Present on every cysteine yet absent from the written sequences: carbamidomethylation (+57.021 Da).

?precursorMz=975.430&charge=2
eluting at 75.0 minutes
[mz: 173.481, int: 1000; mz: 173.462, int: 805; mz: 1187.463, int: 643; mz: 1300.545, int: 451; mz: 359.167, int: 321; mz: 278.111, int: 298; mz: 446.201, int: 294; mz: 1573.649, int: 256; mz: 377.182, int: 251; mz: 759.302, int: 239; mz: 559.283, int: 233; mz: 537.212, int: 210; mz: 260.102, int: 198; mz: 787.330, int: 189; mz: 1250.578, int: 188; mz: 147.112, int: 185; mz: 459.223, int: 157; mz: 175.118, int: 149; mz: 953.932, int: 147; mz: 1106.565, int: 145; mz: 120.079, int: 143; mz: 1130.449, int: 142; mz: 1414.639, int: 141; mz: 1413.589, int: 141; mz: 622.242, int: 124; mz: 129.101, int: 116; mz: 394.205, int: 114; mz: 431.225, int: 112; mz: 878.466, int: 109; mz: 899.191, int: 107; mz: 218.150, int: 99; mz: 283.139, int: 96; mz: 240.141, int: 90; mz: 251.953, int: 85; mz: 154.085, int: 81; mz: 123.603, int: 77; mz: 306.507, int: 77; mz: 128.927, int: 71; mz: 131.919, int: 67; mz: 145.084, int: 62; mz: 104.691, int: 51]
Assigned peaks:
- 147.112: y1 +K
- 218.150: y2 +A
- 622.242: y5 +CDE
- 759.302: y6 +H
- 1130.449: y9 +DQQ
- 1187.463: y10 +G
- 1300.545: y11 +L
- 1573.649: y13 +CI
- 787.330: y13 2+
- 278.111: b2 +[Carbamyl]-FS
- 377.182: b3 +V
- 537.212: b4 +C
- 129.101: y1-H2O
- 260.102: b2-H2O
- 359.167: b3-H2O
- 120.079: imm F
Interpretation: [Carbamyl]-FSVCILGDQQHCDEAK
Match confidence: 80%
Runners-up: n/a
Measured neutral mass: 1948.845 Da

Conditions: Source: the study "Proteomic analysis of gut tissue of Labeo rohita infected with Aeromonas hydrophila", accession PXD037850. The sample was sourced from Labeo rohita. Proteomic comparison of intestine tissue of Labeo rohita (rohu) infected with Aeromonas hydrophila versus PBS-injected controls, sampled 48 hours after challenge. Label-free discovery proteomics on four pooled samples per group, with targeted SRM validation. The sample: material: intestine tissue; treatment: vehicle (PBS injection); time: 48 hours post infection. Protein digestion was performed with trypsin. These are HCD spectra acquired on Orbitrap Fusion.